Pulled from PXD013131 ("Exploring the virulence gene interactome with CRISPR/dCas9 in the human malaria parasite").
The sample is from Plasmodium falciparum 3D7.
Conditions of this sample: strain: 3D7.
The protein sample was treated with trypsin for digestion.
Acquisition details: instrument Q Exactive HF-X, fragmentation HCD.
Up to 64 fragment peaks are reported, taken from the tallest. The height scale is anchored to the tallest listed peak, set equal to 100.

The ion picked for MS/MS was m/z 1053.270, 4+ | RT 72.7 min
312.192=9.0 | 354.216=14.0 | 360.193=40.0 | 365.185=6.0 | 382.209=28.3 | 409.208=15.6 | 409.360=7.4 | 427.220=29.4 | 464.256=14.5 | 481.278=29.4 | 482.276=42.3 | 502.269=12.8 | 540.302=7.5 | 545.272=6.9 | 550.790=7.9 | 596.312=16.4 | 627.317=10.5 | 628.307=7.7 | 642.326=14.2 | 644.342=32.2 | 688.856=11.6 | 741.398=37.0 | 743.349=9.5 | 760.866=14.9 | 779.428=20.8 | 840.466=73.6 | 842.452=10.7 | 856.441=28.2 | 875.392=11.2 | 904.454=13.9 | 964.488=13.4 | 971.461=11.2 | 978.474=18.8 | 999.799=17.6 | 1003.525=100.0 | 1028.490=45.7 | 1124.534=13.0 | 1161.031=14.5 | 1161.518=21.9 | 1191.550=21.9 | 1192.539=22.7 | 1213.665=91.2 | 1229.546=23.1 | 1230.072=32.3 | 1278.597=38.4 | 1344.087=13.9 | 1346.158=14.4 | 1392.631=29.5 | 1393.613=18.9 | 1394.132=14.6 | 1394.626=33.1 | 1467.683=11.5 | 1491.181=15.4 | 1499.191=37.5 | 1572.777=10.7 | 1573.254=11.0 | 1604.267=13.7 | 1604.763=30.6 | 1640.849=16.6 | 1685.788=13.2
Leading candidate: VPYPNGIVYPLPLTDIHNSLAADNDKNSYGDLM[Oxidation]NPHTK
Estimated probability: 0.98
Alternatives: none in contention
Mods: oxidation on M33
Molecular formula: C187H285N49O60S
Theoretical neutral mass: 4209.0477 Da
Explained intensity: 73%
Cleavages seen: 20 of 37
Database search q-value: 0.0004
From protein: Merozoite surface protein 1 (MSP1, Q8I0U8)
Location: 419-456
Organism: Plasmodium falciparum
Order taken from the database: V1-Y3, P4-G6, P10-L11, P12-L13, T14-I16, N18-D23, N24-D25, P35-K38
Fragment ions:
312.19: internal PLT
360.19: b3
382.21: internal PNGI
427.22: internal PLTD
464.26: y4-H2O
481.28: internal PNGIV
482.28: y4
540.30: internal PLTDI
596.31: y5
628.31: b6
642.33: internal PYPNGI
644.34: internal PNGIVY
741.40: b7
743.35: y6
760.87: y13^2
840.47: b8
856.44: y7
875.39: y15^2
964.49: y9-CH4SO
971.46: y8
999.80: y27^3
1003.53: b9
1028.49: y9
1161.03: y21^2
1191.55: y10
1213.67: b11
1229.55: y22^2
1278.60: y11
1392.63: y12
1394.13: y25^2
1394.63: y25^2+i
1499.19: y27^2
1604.27: y29^2
1604.76: y29^2+i
1685.79: y30^2